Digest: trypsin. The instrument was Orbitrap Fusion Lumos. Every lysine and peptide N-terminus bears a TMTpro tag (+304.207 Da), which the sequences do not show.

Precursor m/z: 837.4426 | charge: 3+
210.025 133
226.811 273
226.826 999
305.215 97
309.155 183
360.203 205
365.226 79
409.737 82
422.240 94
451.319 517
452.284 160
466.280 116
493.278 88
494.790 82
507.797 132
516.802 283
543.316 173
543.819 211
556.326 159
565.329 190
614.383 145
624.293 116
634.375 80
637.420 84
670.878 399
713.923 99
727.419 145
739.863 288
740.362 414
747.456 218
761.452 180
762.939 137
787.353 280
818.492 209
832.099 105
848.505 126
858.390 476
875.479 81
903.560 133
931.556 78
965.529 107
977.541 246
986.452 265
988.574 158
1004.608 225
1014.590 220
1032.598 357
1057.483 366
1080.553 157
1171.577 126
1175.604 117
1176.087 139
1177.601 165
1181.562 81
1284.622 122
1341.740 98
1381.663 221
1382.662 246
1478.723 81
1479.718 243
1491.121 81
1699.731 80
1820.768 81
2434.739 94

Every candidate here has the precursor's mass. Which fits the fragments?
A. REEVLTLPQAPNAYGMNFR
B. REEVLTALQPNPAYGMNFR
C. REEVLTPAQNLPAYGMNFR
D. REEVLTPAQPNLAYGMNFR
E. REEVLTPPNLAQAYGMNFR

REEVLTPPNLAQAYGMNFR, option E. The matched b and y ions number 11 for A, 11 for B, 13 for C, 13 for D and 19 for E.

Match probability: 99%
Peak labels:
305.22,tag ion
309.16,int(PPN)
360.20,b3++
409.74,b4++
422.24,int(PPNL)
466.28,b5++
493.28,int(PPNLA)
507.80,b6-H2O++
516.80,b6++
556.33,b7-H2O++
565.33,b7++
624.29,y5
670.88,b9++
727.42,b10++
739.86,y13++
740.36,y13++ M+1
762.94,b11++
787.35,y6
858.39,y7
903.56,a5
931.56,b5
986.45,y8
1004.61,a6
1014.59,b6-H2O
1032.60,b6
1057.48,y9
1284.62,y11
1381.66,y12
1382.66,y12 M+1
1478.72,y13